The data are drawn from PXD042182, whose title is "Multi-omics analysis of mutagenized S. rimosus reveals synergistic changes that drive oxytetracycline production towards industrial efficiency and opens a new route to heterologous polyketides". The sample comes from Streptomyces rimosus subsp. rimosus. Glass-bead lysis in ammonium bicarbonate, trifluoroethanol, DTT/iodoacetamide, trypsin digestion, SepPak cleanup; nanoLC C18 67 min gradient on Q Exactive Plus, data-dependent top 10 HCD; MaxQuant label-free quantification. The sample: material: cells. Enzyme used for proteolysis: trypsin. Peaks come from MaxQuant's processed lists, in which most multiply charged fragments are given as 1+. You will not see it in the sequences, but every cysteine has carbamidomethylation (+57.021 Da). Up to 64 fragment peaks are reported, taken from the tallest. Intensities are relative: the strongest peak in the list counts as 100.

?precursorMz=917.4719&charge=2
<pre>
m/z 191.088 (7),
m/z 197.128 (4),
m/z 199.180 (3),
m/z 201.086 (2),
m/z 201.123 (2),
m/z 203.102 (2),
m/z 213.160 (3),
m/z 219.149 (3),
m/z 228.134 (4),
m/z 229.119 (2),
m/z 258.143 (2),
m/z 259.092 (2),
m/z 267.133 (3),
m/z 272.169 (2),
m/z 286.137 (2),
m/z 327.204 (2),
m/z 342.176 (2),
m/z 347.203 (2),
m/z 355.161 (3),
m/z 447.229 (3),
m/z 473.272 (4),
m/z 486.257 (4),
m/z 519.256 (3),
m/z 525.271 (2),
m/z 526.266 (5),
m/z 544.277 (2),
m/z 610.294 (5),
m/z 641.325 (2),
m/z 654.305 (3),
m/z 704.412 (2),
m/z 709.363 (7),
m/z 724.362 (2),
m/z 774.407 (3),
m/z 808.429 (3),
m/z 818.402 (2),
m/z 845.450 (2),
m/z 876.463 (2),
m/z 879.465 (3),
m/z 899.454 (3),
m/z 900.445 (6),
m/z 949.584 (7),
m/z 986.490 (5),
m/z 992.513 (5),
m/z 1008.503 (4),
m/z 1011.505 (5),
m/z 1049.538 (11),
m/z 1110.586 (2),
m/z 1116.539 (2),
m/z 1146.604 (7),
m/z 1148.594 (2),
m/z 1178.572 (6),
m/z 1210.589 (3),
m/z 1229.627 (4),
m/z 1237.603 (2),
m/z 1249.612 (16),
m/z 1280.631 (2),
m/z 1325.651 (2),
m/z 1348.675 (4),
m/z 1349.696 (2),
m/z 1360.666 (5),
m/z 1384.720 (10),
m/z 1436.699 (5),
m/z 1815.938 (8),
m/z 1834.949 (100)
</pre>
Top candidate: VIDSAVAEGFAGVVGDATR
Posterior probability: 99%
Mods: none
Precursor error: +1.3 ppm
Share of listed intensity explained: 18%
Species: Streptomyces rimosus
Assigned peaks:
| m/z | ion |
|---|---|
| 347.203 | y3 +ATR |
| 519.256 | y5 +GD |
| 774.407 | y8 +GVV |
| 845.450 | y9 +A |
| 992.513 | y10 +F |
| 1049.538 | y11 +G |
| 525.271 | y11++ |
| 1178.572 | y12 +E |
| 1249.612 | y13 +A |
| 1348.675 | y14 +V |
| 213.160 | b2 +VI |
| 486.257 | b5 +DSA |